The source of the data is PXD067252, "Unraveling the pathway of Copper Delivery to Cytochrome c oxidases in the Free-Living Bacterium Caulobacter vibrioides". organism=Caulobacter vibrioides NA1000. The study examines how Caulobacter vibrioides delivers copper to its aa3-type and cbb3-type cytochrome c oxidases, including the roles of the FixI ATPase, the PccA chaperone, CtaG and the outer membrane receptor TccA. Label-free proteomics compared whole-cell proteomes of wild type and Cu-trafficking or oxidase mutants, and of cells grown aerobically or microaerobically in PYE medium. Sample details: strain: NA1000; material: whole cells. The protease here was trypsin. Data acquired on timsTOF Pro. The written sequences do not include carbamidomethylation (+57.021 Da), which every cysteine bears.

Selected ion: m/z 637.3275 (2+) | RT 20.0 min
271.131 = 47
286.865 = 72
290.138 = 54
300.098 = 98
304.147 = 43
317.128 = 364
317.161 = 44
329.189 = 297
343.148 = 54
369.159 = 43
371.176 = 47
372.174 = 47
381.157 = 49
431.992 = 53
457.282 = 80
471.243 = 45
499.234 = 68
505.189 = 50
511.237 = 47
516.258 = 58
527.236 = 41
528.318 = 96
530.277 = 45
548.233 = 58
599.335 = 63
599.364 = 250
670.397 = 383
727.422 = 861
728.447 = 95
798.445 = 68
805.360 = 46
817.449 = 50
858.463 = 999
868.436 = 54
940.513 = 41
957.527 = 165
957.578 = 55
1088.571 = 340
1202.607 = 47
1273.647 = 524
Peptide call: ANMVMGAAAKPGR
Reliability: 0.99
Monoisotopic mass: 1272.6431 Da | Share of listed intensity explained: 77% | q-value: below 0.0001
Peak labels: 300.098 is b3-NH3; 317.128 is b3; 329.189 is y3; 457.282 is y4; 528.318 is y5; 599.364 is y6; 670.397 is y7; 727.422 is y8; 858.463 is y9; 940.513 is y10-NH3; 957.527 is y10; 1088.571 is y11; 1202.607 is y12; 1273.647 is parent